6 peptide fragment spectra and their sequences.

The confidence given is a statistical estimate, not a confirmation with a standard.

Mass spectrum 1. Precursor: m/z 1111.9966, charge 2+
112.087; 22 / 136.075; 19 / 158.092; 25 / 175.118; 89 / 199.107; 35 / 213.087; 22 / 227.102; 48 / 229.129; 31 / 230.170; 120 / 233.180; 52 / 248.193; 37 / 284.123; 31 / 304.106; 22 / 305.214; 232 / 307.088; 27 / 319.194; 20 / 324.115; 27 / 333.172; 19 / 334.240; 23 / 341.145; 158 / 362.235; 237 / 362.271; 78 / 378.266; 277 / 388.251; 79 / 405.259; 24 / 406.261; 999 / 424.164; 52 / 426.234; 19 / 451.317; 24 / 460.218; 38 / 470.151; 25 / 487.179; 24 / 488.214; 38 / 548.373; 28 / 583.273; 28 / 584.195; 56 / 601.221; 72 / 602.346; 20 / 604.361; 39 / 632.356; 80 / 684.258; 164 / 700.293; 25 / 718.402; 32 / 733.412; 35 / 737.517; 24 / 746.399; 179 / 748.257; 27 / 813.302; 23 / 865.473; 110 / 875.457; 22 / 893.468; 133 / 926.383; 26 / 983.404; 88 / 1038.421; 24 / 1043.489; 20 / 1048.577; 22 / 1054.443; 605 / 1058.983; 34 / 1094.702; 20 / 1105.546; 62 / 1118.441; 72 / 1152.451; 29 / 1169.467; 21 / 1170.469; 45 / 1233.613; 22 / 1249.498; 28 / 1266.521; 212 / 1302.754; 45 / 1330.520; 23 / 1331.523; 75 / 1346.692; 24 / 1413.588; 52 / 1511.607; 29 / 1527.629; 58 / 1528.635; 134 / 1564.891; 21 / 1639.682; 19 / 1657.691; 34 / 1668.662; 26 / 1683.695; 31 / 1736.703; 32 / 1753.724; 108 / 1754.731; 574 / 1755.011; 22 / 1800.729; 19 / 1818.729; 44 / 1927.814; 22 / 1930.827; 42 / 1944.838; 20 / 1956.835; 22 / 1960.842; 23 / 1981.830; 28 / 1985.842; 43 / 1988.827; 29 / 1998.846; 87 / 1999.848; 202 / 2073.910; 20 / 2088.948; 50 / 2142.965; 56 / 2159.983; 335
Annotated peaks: 175.118 is y_1 | 324.115 is y_2 | 487.179 is y_3 | 601.221 is y_4 | 748.257 is y_5 | 1118.441 is y_9 | 1330.520 is y_11 | 406.261 is b_1 | 632.356 is b_3 | 746.399 is b_4 | 893.468 is b_5 | 1105.546 is b_7 | 1233.613 is b_9 | 1346.692 is b_10 | 158.092 is y_1-NH3 | 307.088 is y_2-NH3 | 470.151 is y_3-NH3 | 584.195 is y_4-NH3 | 684.258 is y_5-CH4SO | 813.302 is y_6-CH4SO | 926.383 is y_7-CH4SO | 983.404 is y_8-CH4SO | 1054.443 is y_9-CH4SO | 1169.467 is y_10-CH4SO | 1266.521 is y_11-CH4SO | 1413.588 is y_12-CH4SO | 1527.629 is y_13-CH4SO | 1753.724 is y_15-CH4SO | 875.457 is b_5-H2O | 378.266 is a_1 | 604.361 is a_3 | 718.402 is a_4 | 865.473 is a_5 | 284.123 is int(PDA) | 341.145 is int(PEN) | 488.214 is int(PENF) | 583.273 is int(PDAGLE) | 700.293 is int(PENFPD) | 112.087 is imm. R-NH3 | 136.075 is imm. Y | 305.214 is whole tag
Candidates, best first:
1) [+304.2071]-TPENFPDAGLEM[+15.9949]NYC[+45.9877]R, probability 0.90
Source protein: Plasminogen (Plg, P20918) | Residues: 412-427

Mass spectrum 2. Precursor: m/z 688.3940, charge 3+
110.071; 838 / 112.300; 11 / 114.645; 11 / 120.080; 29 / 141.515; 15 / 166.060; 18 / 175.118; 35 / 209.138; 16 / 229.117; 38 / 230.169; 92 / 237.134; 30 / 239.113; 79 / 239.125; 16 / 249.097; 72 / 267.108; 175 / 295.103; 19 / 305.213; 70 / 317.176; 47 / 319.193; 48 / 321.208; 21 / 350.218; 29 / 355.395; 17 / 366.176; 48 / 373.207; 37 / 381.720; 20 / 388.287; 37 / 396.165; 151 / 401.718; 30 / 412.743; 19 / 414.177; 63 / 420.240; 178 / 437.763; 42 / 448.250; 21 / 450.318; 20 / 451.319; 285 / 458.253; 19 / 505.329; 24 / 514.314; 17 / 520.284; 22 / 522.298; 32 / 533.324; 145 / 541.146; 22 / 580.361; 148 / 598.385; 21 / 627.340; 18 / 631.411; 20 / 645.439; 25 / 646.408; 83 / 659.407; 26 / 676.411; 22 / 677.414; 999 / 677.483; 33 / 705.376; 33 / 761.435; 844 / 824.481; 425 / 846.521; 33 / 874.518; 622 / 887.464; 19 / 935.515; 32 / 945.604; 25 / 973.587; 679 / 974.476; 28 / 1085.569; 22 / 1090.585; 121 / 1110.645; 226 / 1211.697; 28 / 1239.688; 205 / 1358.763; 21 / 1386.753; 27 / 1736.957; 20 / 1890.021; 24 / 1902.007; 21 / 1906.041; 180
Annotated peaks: 451.319 is y_1 | 580.361 is y_2 | 677.414 is y_3 | 824.481 is y_4 | 412.743 is y_4^2 | 1090.585 is y_6 | 420.240 is b_1 | 533.324 is b_2 | 646.408 is b_3 | 761.435 is b_4 | 874.518 is b_5 | 973.587 is b_6 | 1110.645 is b_7 | 1239.688 is b_8 | 1386.753 is b_9 | 659.407 is y_3-H2O | 935.515 is y_5-H2O | 505.329 is a_2 | 846.521 is a_5 | 1211.697 is a_8 | 1358.763 is a_9 | 209.138 is int(VH-CO) | 229.117 is int(LD) | 237.134 is int(VH) | 239.113 is int(HE-CO) | 249.097 is int(HE-H2O) | 267.108 is int(HE) | 350.218 is int(LVH) | 366.176 is int(VHE) | 396.165 is int(HEF-H2O) | 414.177 is int(HEF) | 110.071 is imm. H | 120.080 is imm. F | 305.213 is whole tag
Candidates, best first:
1) (+304.21)-DILDLVHEFPEK(+304.21), probability 0.99
PTMs: a TMTpro tag on the N-terminus and a TMTpro tag on K12 | Monoisotopic mass: 2062.1596 Da | Cleavages seen: 11 of 11 | Source protein: Oxidoreductase NAD-binding domain-containing protein 1 (Oxnad1, Q8VE38) | Residues: 226-237

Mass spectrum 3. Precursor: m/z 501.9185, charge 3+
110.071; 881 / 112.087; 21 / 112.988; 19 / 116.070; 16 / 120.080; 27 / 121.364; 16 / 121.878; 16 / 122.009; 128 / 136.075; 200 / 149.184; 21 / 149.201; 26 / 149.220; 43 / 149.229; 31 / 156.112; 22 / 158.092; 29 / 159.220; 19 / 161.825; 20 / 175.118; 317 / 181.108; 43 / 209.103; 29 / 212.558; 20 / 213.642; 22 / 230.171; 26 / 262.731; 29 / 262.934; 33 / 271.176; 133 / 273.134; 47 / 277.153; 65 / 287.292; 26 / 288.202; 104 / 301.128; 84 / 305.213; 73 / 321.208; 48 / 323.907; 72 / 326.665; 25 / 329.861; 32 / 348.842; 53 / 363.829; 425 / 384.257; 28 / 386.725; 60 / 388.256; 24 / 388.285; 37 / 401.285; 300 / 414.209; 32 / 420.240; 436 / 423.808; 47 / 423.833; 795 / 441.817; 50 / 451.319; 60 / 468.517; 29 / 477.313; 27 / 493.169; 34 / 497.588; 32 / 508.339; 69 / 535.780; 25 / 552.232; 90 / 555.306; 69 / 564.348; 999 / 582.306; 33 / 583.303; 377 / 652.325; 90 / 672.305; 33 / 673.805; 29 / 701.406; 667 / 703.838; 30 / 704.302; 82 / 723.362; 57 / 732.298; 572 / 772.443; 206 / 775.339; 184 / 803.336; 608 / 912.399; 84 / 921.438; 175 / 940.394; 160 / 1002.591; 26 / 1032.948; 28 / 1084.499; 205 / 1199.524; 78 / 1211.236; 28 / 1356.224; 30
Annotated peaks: 175.118 is y_1 | 288.202 is y_2 | 401.285 is y_3 | 564.348 is y_4 | 701.406 is y_5 | 772.443 is y_6 | 386.725 is y_6^2 | 921.438 is y_7 | 1084.499 is y_8 | 420.240 is b_1 | 583.303 is b_2 | 732.298 is b_3 | 803.336 is b_4 | 940.394 is b_5 | 552.232 is b_6^2 | 158.092 is y_1-NH3 | 271.176 is y_2-NH3 | 384.257 is y_3-NH3 | 555.306 is a_2 | 704.302 is a_3 | 775.339 is a_4 | 912.399 is a_5 | 181.108 is int(AH-CO) | 209.103 is int(AH) | 273.134 is int(HY-CO) | 277.153 is int(YL) | 301.128 is int(HY) | 414.209 is int(HYL) | 110.071 is imm. H | 112.087 is imm. R-NH3 | 136.075 is imm. Y | 305.213 is whole tag
Candidates, best first:
1) [+304.2071]-DYC[+45.9877]AHYLIR, probability 0.90
Source protein: NADH dehydrogenase [ubiquinone] 1 beta subcomplex subunit 7 (Ndufb7, Q9CR61) | Residues: 57-65

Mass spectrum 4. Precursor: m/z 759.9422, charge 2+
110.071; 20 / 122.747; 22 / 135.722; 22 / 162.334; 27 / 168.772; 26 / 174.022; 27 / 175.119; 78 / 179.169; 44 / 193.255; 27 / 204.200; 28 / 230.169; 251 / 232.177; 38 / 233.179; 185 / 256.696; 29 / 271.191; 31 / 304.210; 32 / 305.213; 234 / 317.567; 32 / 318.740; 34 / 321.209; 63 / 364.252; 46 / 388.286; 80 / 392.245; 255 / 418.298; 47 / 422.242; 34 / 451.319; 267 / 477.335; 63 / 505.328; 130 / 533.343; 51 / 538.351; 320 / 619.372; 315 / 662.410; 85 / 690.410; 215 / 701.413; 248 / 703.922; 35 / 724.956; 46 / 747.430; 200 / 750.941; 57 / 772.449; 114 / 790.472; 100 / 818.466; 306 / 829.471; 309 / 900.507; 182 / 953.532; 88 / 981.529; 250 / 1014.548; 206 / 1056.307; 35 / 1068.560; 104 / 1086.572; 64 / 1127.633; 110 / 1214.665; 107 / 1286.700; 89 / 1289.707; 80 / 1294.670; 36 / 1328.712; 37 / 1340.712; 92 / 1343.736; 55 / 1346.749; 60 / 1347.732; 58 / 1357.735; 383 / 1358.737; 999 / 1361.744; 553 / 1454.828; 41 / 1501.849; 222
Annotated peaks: 451.319 is y_1 | 538.351 is y_2 | 701.413 is y_3 | 772.449 is y_4 | 829.471 is y_5 | 900.507 is y_6 | 1014.548 is y_7 | 1127.633 is y_8 | 392.245 is b_1 | 505.328 is b_2 | 619.372 is b_3 | 690.410 is b_4 | 747.430 is b_5 | 818.466 is b_6 | 981.529 is b_7 | 1068.560 is b_8 | 364.252 is a_1 | 477.335 is a_2 | 662.410 is a_4 | 790.472 is a_6 | 953.532 is a_7 | 750.941 is precursor-H2O^2 | 305.213 is whole tag
Candidates, best first:
1) (+304.21)-SLNAGAYSK(+304.21), probability 0.99
PTMs: a TMTpro tag on the N-terminus and a TMTpro tag on K9 | Monoisotopic mass: 1517.8699 Da | Cleavages seen: 8 of 8 | Source protein: Palmitoyl-protein thioesterase 1 (Ppt1, O88531) | Residues: 166-174

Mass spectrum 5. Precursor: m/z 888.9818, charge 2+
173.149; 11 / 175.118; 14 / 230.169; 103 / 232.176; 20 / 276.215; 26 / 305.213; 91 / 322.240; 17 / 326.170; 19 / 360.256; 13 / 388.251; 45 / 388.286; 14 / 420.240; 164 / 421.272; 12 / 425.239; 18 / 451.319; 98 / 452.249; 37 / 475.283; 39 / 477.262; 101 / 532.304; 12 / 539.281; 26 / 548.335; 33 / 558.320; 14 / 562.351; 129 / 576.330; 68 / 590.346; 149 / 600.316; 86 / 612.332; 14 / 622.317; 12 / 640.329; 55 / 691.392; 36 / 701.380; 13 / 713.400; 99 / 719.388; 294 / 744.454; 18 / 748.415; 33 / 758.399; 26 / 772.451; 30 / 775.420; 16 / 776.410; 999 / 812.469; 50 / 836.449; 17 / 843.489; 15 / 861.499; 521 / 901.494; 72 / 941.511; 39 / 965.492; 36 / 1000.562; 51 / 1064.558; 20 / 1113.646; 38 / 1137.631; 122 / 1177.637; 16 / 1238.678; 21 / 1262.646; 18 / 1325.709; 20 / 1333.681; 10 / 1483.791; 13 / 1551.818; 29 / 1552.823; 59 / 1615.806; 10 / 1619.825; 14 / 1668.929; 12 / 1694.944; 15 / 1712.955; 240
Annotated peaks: 451.319 is y_1 | 600.316 is y_2 | 713.400 is y_3 | 812.469 is y_4 | 941.511 is y_5 | 1137.631 is y_7 | 1238.678 is y_8 | 1325.709 is y_9 | 452.249 is b_1 | 539.281 is b_2 | 640.329 is b_3 | 836.449 is b_5 | 965.492 is b_6 | 1064.558 is b_7 | 1177.637 is b_8 | 475.283 is b_2-CH4SO | 576.330 is b_3-CH4SO | 622.317 is b_3-H2O | 772.451 is b_5-CH4SO | 901.494 is b_6-CH4SO | 1000.562 is b_7-CH4SO | 1113.646 is b_8-CH4SO | 1262.646 is b_9-CH4SO | 612.332 is a_3 | 305.213 is whole tag
Candidates, best first:
1) [+304.2071]-M[+15.9949]STPVEVLC[+45.9877]K[+304.2071], probability 0.90
Source protein: Casein kinase I isoform alpha (Csnk1a1, Q8BK63) | Residues: 241-250

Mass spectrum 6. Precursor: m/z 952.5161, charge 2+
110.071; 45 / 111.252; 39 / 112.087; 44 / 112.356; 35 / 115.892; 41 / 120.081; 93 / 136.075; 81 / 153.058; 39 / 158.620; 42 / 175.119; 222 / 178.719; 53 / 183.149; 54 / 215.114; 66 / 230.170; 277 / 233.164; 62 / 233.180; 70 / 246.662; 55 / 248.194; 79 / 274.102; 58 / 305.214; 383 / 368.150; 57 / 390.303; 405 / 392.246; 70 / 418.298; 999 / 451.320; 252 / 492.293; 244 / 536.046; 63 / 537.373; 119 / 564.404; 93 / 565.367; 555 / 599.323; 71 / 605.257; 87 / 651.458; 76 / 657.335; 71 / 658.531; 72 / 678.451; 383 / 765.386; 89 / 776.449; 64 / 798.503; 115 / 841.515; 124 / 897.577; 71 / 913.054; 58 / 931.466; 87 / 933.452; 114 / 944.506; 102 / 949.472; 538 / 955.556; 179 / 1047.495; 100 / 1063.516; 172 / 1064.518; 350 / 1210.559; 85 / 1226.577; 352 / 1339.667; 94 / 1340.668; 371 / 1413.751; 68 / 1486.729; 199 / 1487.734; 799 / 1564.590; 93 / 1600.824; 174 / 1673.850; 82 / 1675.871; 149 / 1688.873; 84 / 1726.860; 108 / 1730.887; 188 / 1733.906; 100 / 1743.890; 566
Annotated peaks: 175.119 is y_1 | 492.293 is y_4 | 765.386 is y_7 | 949.472 is y_9 | 1063.516 is y_10 | 1226.577 is y_11 | 1339.667 is y_12 | 1486.729 is y_13 | 418.298 is b_1 | 565.367 is b_2 | 678.451 is b_3 | 841.515 is b_4 | 955.556 is b_5 | 215.114 is y_2-NH3 | 931.466 is y_9-H2O | 390.303 is a_1 | 537.373 is a_2 | 274.102 is int(SGE) | 605.257 is int(PSSGEF) | 112.087 is imm. R-NH3 | 120.081 is imm. F | 136.075 is imm. Y | 305.214 is whole tag
Candidates, best first:
1) (+304.21)-LFIYNPSSGEFLGR, probability 0.99
PTMs: a TMTpro tag on the N-terminus | Monoisotopic mass: 1903.0164 Da | Cleavages seen: 8 of 13 | Source protein: Sodium/potassium-transporting ATPase subunit beta-3 (Atp1b3, P97370) | Residues: 18-31

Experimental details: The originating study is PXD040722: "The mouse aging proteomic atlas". This one is from Mus musculus. Proteomic atlas of aging across eight mouse tissues (aorta, brain, heart, kidney, liver, lung, gastrocnemius muscle, abdominal skin) from male mice aged 6, 15, 24 and 30 months, with 4 biological replicates per age. Whole-tissue lysates and, for five tissues, a low-soluble protein-enriched fraction were analysed with TMT16plex labelling, so each multiplexed run combines all ages. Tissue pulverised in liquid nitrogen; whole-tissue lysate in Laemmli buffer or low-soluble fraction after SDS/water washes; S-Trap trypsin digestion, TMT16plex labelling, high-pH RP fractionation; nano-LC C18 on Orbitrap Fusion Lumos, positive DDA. Proteins were subjected to digestion with trypsin. The spectra were recorded on Orbitrap Fusion Lumos.